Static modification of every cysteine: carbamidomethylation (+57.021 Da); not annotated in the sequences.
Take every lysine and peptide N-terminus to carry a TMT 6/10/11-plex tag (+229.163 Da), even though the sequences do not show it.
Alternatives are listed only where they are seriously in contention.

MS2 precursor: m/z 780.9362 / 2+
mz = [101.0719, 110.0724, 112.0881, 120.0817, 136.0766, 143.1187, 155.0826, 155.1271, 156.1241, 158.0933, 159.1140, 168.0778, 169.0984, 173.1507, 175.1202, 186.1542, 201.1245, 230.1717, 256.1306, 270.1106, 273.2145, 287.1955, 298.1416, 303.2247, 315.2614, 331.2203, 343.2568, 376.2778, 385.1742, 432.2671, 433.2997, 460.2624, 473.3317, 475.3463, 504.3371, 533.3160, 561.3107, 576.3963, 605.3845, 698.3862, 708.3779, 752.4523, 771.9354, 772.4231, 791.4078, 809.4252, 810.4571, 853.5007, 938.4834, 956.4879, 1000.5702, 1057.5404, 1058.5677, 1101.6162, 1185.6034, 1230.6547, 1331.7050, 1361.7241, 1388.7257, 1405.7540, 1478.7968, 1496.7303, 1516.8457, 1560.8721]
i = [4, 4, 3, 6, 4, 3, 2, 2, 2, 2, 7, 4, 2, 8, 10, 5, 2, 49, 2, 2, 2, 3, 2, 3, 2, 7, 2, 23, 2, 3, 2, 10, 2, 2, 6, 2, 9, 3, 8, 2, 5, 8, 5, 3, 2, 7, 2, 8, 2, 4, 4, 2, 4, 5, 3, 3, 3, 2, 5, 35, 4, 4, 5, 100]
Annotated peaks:
376.2778  y1+
504.3371  y2+
605.3845  y3+
752.4523  y4+
853.5007  y5+
1000.5702  y6+
1101.6162  y7+
1230.6547  y8+
331.2203  b1+
460.2624  b2+
561.3107  b3+
708.3779  b4+
809.4252  b5+
956.4879  b6+
1057.5404  b7+
1185.6034  b8+
791.4078  b5-H2O+
938.4834  b6-H2O+
303.2247  a1+
432.2671  a2+
533.3160  a3+
771.9354  parent-H2O++
772.4231  parent-NH3++
1560.8721  parent+
101.0719  immonium Q
120.0817  immonium F
230.1717  intact tag
Possible peptides:
#1 TETFTFTQK [99%]
Mods: only the fixed ones | Elemental formula: C66[13C]8H115N13[15N]2O21 | Precursor mass error: -1.4 ppm | Explained intensity: 66% | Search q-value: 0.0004 | Observed mass: 1559.858 Da

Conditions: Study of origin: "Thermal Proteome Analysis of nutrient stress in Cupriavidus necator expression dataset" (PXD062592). Origin (species): Cupriavidus necator H16. Conditions of this sample: strain: H16; material: cells. The proteins were cleaved with trypsin. Measured on Q Exactive. Where isotope peaks gave a fragment's charge, it was converted to its singly charged m/z.